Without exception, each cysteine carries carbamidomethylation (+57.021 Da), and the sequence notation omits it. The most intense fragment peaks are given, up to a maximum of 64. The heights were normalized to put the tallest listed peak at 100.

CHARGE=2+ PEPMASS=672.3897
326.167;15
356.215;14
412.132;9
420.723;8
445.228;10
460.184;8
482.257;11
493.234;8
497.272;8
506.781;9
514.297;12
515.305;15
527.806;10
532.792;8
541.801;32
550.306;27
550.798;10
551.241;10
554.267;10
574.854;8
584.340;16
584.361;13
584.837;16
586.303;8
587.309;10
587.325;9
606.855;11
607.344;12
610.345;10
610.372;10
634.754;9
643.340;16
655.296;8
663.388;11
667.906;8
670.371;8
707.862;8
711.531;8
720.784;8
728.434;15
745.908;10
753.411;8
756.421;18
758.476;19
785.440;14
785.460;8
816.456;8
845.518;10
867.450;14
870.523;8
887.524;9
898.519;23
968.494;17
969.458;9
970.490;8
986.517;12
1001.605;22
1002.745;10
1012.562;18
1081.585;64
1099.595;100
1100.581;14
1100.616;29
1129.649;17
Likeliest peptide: LTELEKALNSII (almost certain)
PTMs: none
Molecular formula: C60H106N14O20
Explained intensity: 43%
Cleavages seen: 8 of 11
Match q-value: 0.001
Protein: Protein S100-A8 (S100A8, P05109)
Species: Homo sapiens
Termini: one end was not made by the enzyme
Residues the ladder does not order: L1-T2, E3-L4, K6-A7
Identified fragments: y7 at 758.476, y8 at 887.524, y10 at 1129.649, b5 at 586.303, b7 at 785.440, b8 at 898.519, b9 at 1012.562, b9^2 at 506.781, b10 at 1099.595, b10^2 at 550.306, b11^2 at 606.855, y11-NH3^2 at 607.344, b3-H2O at 326.167, b10-H2O at 1081.585, b10-NH3^2 at 541.801, a8 at 870.523, precursor-H2O^2 at 663.388

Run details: Sampled organism(s): Homo sapiens. Sample conditions: strain: FreeStyle 293-F; material: cells; treatment: vehicle (DMSO); time: 10 min. For digestion, trypsin was used.